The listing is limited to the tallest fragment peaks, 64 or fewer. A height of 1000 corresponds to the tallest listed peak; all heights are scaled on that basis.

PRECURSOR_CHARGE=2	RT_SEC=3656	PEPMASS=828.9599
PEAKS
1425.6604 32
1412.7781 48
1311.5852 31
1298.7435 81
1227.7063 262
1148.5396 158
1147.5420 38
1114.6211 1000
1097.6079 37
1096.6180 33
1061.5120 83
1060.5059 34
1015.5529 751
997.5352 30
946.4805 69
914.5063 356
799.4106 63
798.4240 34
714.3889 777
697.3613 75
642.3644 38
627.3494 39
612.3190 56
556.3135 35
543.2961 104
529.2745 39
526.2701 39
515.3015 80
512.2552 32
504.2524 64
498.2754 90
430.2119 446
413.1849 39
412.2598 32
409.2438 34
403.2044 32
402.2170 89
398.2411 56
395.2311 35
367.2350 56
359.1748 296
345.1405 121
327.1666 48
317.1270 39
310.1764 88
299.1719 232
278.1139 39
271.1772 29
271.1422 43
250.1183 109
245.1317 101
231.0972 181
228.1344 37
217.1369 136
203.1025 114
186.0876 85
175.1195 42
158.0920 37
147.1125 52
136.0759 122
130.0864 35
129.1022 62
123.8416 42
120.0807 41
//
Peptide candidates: {"MLNAIVTSLPITNNR": "99%"}
PTMs: none
Bond coverage: 10 of 14
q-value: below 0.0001
Stretches of unproven order: M1-L2, S8-L9, P10-I11
Matched peaks: 175.1195 (y1), 403.2044 (y3), 504.2524 (y4), 714.3889 (y6), 914.5063 (y8), 1015.5529 (y9), 1114.6211 (y10), 1227.7063 (y11), 1298.7435 (y12), 1412.7781 (y13), 245.1317 (b2), 359.1748 (b3), 430.2119 (b4), 543.2961 (b5), 642.3644 (b6), 158.0920 (y1-NH3), 697.3613 (y6-NH3), 997.5352 (y9-H2O), 1096.6180 (y10-H2O), 413.1849 (b4-NH3), 526.2701 (b5-NH3), 217.1369 (a2), 402.2170 (a4), 515.3015 (a5), 186.0876 (int NA), 228.1344 (int LN), 299.1719 (int LNA), 398.2411 (int NAIV)

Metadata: Taxonomy: Maribacter sp. MAR_2009_72. Protease used: trypsin. Peptides were fragmented with HCD and the spectra were recorded on Q Exactive HF.